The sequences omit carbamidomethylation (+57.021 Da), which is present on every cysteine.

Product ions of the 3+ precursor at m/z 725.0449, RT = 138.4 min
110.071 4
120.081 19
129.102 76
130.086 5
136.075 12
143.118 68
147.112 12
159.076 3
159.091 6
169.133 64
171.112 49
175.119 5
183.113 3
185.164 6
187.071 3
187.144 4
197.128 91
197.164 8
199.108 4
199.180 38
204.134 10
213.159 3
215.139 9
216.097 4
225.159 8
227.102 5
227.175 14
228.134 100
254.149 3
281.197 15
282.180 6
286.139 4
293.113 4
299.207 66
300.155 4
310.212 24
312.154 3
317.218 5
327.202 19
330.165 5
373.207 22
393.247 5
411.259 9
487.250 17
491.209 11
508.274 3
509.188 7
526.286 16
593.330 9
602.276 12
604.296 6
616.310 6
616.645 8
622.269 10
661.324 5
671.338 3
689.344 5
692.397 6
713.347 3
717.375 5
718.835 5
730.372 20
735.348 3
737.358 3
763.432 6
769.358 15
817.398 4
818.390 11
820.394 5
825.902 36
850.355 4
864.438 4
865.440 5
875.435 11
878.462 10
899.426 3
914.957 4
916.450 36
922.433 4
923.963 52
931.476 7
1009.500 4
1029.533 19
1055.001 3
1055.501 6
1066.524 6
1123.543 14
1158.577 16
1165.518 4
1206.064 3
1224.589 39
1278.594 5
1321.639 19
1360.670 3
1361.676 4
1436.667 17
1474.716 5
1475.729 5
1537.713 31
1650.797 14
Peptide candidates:
1. GIGVPVITDYEIWKN[+0.9840]NPEK [70%]
2. GIGVPVITDYELWKN[+0.9840]NPEK [25%]
Leucine and isoleucine cannot be told apart here.
Neutral mass: 2172.113 Da
Fragment matches (best match): y1-H2O+ (129.102), y1-NH3+ (130.086), immonium Y (136.075), a2+ (143.118), y1+ (147.112), immonium W (159.091), internal VP-CO (169.133), b2+ (171.112), internal VI-CO (185.164), internal IT-CO (187.144), internal VP (197.128), internal PE-CO (199.108), internal VI (213.159), internal IT (215.139), internal PE (227.102), b3+ (228.134), internal GVP (254.149), internal YE (293.113), a4+ (299.207), internal PVI (310.212), internal ITD-H2O (312.154), b4+ (327.202), internal ITD (330.165), y3+ (373.207), internal PVIT (411.259), y4+ (487.250), internal TDYE (509.188), internal PVITD (526.286), y5+ (602.276), y10++ (661.324), internal PVITDY (689.344), y6-NH3+ (713.347), y11++ (718.835), y6+ (730.372), y12++ (769.358), y13++ (825.902), y14++ (875.435), y7-NH3+ (899.426), y15-H2O++ (914.957), y7+ (916.450), y15++ (923.963), y8+ (1029.533), y9+ (1158.577), y10+ (1321.639), y11+ (1436.667), y12+ (1537.713), y13+ (1650.797)

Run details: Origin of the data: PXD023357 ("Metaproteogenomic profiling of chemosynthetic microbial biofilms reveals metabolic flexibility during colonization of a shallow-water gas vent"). Sample details: organism: microbial mat metagenome (Epsilon- and Gammaproteobacteria); material: filamentous microbial biofilm; setting: shallow-water marine gas vent, about 3 m depth; extract: total protein, Laemmli buffer and urea, in-gel trypsin digest; method: label-free nanoLC-MS/MS, C18, Q Exactive HF, data-dependent acquisition. Cleaved with trypsin.